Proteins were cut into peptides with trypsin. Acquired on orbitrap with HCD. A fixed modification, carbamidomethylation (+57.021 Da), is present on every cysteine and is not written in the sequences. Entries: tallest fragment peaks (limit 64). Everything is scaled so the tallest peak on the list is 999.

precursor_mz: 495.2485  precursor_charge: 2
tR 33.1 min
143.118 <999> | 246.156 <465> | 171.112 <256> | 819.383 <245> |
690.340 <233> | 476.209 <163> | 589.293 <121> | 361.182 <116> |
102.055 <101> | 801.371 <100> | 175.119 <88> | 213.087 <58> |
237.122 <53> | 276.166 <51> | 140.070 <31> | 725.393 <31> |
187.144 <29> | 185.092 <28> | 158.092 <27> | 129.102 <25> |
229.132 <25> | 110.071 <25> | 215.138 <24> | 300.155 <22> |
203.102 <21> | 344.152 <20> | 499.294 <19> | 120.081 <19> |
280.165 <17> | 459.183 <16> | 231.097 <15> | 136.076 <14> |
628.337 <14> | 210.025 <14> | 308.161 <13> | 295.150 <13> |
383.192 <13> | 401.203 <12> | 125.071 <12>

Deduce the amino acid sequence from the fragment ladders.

The precursor m/z of 495.2485 at charge 2+ translates to a neutral mass of 988.482 Da.

y series, C-terminal end first, starting from the mass of water plus a proton (19.018):
y1 175.119: +156.101 = R
y2 246.156: +71.037 = A
y3 361.182: +115.026 = D
y4 476.209: +115.027 = D
y5 589.293: +113.084 = L/I
y6 690.340: +101.047 = T
y7 819.383: +129.043 = a gap consistent with E
From the last y ion to the intact peptide (MH+): 170.11 = tentatively A + V, or G + L/I, order unknown

Take a proton (1.007) as the start and read the b series from the N-terminus:
b2 171.112: +170.105 = tentatively A + V, or G + L/I, order unknown
b3 300.155: +129.043 = a gap consistent with E
b4 401.203: +101.048 = T

These singly charged ions give only part of the sequence: <170.105><129.043>TLDDAR. L = Leu or Ile.

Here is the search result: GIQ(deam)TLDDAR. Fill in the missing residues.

170.105 Da is GI, whose residues add up to 170.106.
129.043 Da is Q(deam), whose residues add up to 129.043.
Peptide mass: 988.483 Da (calculated).

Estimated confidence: high, 99%
Matched peaks:
143.118,a_2
158.092,y_1-NH3
171.112,b_2
175.119,y_1
187.144,int(TL-CO)
203.102,int(Q(deam)T-CO)
213.087,int(Q(deam)T-H2O)
215.138,int(TL)
229.132,y_2-NH3
231.097,int(Q(deam)T)
246.156,y_2
295.150,y_5 2+
300.155,b_3
344.152,y_3-NH3
361.182,y_3
383.192,b_4-H2O
401.203,b_4
459.183,y_4-NH3
476.209,y_4
589.293,y_5
690.340,y_6
801.371,y_7-H2O
819.383,y_7